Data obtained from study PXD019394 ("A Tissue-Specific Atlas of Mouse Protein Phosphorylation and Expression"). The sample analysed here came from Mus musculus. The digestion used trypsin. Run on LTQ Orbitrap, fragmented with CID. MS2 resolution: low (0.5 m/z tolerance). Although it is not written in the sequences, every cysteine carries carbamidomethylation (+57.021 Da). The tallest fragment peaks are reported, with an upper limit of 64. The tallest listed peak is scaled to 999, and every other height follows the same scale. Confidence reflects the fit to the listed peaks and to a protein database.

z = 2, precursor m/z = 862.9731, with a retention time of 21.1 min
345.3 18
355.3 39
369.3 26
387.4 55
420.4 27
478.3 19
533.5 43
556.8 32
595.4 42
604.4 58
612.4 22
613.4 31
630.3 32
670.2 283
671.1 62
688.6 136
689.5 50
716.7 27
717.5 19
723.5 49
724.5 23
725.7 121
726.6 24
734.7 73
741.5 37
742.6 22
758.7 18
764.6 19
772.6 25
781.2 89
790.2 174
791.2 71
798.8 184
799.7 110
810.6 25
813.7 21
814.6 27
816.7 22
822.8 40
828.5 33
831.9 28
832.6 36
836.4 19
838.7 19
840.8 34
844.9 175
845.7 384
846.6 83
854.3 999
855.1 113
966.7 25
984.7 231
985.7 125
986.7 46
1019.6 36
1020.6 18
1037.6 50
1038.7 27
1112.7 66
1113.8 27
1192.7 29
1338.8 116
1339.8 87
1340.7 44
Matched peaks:
y4+	478.3
y6+	688.6
y7+	816.7
y9+	984.7
y10+	1112.7
y12+	1338.8
y12++	670.2
y13++	734.7
y14++	798.8
b3+	387.4
b5+	613.4
b6+	741.5
b9+	1037.6
y9-H2O+	966.7
b3-H2O+	369.3
b5-H2O+	595.4
b6-H2O+	723.5
b9-H2O+	1019.6
b14-H2O++	781.2
a7+	810.6
b13++ or y13-H2O++	725.7
prec-H2O++	854.3
y6+ iso1	689.5
b6+ iso1	742.6
y9+ iso1	985.7
b9+ iso1	1038.7
y10+ iso1	1113.8
y12+ iso1	1339.8
Peptide call: EKEPEKPAKPLTTEK
Reliability: secure
Lower-ranked matches: none close
Modified residues: none
Calculated mass: 1723.9356 Da
Precursor error: -2.3 ppm
Protein's organism: Mus musculus
Measured neutral mass: 1723.932 Da
Order not shown by the fragments: P4-E5, P7-A8, P10-L11, T12-K15